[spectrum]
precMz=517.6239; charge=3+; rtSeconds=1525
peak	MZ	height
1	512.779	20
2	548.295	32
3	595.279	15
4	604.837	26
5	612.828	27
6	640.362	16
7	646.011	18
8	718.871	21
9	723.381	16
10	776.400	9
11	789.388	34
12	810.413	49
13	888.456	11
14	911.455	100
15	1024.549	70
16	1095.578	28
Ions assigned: 512.78 (y8^2), 548.30 (y9^2), 595.28 (y4), 604.84 (y10^2), 640.36 (y11^2), 723.38 (y5), 810.41 (y6), 911.46 (y7), 1024.55 (y8), 1095.58 (y9)
Best match: TLGALALTSKEQYR
Confidence: 99%
Lower-ranked matches: none
Modifications: none; Share of listed intensity explained: 76%; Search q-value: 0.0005; Residues the ladder does not order: T1-G3, E11-R14

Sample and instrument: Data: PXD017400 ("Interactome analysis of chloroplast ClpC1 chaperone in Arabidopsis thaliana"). Derived from Arabidopsis thaliana. Sample conditions: material: rosette leaf, StrepTactin affinity eluate. Protein digestion was performed with trypsin. Instrument = Q Exactive.